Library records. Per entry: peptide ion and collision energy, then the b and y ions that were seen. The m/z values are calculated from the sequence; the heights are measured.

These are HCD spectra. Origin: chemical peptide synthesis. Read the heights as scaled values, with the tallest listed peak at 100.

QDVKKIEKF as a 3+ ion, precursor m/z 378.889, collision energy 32
<peaks>
166.0863  100 (y1)
294.1812  85 (y2)
423.2238  45 (y3)
664.4028  40 (y5)
396.7525  35 (y6++)
536.3079  32 (y4)
446.2867  21 (y7++)
471.2562  17 (b4)
485.2900  16 (b8++)
792.4978  11 (y6)
268.6576  11 (y4++)
332.7050  11 (y5++)
421.2425  10 (b7++)
</peaks>

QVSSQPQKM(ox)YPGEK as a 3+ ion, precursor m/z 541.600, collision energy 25
<peaks>
698.3323  100 (y12++)
547.2710  66 (y9++)
654.8163  22 (y11++)
430.2296  12 (y4)
747.8665  8 (y13++)
611.3002  7 (y10++)
530.2569  7 (b5)
228.1343  6 (b2)
434.7153  6 (y7++)
593.2930  5 (y5)
740.3284  4 (y6)
1093.5347  3 (y9)
147.1128  3 (y1)
402.1983  2 (b4)
868.4233  2 (y7)
738.8430  1 (b13++)
333.1768  1 (y3)
498.7446  1 (y8++)
645.8110  1 (b11++)
215.6185  1 (y4++)
370.6678  1 (y6++)
315.1663  1 (b3)
297.1501  1 (y5++)
996.4819  1 (y8)
276.1554  1 (y2)
627.3097  1 (b6)
</peaks>

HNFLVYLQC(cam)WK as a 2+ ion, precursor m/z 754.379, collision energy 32
<peaks>
252.1091  100 (b2)
897.4287  51 (y6)
493.2228  51 (y3)
996.4971  38 (y7)
1256.6497  36 (y9)
399.1775  35 (b3)
611.3300  32 (b5)
1370.6925  29 (y10)
512.2616  28 (b4)
333.1921  27 (y2)
734.3654  27 (y5)
1109.5812  26 (y8)
621.2814  24 (y4)
774.3933  23 (b6)
887.4774  13 (b7)
147.1128  13 (y1)
1015.5359  11 (b8)
1175.5667  6 (b9)
444.2423  4 (b7++)
387.7003  3 (b6++)
588.2869  2 (b9++)
1361.6460  1 (b10)
</peaks>

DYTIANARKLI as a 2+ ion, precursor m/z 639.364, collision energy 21
<peaks>
573.8170  100 (b10++)
785.4992  49 (y7)
500.3191  43 (y9++)
581.8508  42 (y10++)
380.1452  26 (b3)
714.4621  23 (y6)
898.5833  15 (y8)
279.0975  14 (b2)
449.7953  13 (y8++)
999.6309  11 (y9)
493.2293  10 (b4)
1033.5425  9 (b9)
600.4191  8 (y5)
245.1860  7 (y2)
564.2664  7 (b5)
905.4476  6 (b8)
373.2809  4 (y3)
517.2749  3 (b9++)
393.2532  3 (y7++)
529.3820  3 (y4)
</peaks>